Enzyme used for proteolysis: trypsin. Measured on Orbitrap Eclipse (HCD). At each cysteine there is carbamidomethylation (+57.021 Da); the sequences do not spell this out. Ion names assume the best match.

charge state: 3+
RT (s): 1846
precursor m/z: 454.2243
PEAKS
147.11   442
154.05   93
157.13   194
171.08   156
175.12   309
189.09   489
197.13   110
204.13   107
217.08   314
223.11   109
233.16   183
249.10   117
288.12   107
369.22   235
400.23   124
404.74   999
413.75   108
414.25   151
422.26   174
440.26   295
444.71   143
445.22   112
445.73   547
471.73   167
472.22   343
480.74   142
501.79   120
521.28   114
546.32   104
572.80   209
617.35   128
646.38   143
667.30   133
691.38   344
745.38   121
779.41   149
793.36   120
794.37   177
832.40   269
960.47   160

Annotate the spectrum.
175.12 y1 | 521.28 y4 | 745.38 y6 | 832.40 y7 | 960.47 y8 | 480.74 y8²⁺ | 572.80 y10²⁺ | 217.08 b2 | 288.12 b3 | 471.73 y8-H2O²⁺ | 472.22 y8-NH3²⁺ | 189.09 a2

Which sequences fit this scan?
SEAIQSSHFQAR - 0.99

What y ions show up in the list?
y1, y4, y6, y7, y8 and y10.